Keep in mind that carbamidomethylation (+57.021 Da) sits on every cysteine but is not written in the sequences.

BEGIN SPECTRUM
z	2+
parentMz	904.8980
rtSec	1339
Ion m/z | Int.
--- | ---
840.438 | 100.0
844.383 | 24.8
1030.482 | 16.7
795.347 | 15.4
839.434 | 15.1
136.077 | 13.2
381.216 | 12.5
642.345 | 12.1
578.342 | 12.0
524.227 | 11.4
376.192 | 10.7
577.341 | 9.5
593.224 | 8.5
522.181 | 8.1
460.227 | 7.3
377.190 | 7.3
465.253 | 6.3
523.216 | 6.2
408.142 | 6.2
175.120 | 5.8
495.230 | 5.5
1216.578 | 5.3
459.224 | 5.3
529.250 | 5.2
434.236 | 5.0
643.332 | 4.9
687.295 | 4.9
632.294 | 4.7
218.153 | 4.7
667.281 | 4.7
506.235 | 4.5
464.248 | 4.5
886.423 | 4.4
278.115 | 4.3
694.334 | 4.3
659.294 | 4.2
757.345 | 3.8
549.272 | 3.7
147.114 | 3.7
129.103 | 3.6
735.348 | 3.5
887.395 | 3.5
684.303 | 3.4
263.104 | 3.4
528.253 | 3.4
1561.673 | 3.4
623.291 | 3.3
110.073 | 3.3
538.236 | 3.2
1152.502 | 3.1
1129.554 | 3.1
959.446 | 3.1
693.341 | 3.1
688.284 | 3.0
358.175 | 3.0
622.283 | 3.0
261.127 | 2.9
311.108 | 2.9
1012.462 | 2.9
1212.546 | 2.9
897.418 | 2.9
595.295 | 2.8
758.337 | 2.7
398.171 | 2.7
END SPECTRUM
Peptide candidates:
1. [Formyl]-TDYNASVSVPDSSGPER (confidence 0.90)
Modified residues: formylation on the N-terminus | Calculated monoisotopic mass: 1807.7861 Da | Intensity explained: 21% | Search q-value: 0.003 | Protein match: Heterogeneous nuclear ribonucleoprotein K (HNRNPK, P61978) | Location: 70-86 | Species: Homo sapiens | Measured neutral mass: 1807.781 Da | Residues the ladder does not order: T1-Y3, S8-V9, P10-D11, S12-E16
Ion assignments: 844.383: y8, 1030.482: y10, 136.077: imm(Y), 593.224: b5, 522.181: b4, 408.142: b3, 175.120: y1, 1216.578: y12, 632.294: y6, 1129.554: y11, 1012.462: y10-H2O

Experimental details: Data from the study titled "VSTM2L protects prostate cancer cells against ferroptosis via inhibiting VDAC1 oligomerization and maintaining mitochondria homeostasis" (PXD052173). Sample: Homo sapiens. Conditions of this sample: strain: LNCaP; material: cells; health: prostate cancer; genotype: overexpression of 3xFlag-VSTM2L; treatment: anti-Flag pull-down of VSTM2L; extract: anti-Flag immunoprecipitate, gel bands. The proteins were cleaved with trypsin. Mass spectrometer: Q Exactive HF. Fragmentation method: HCD.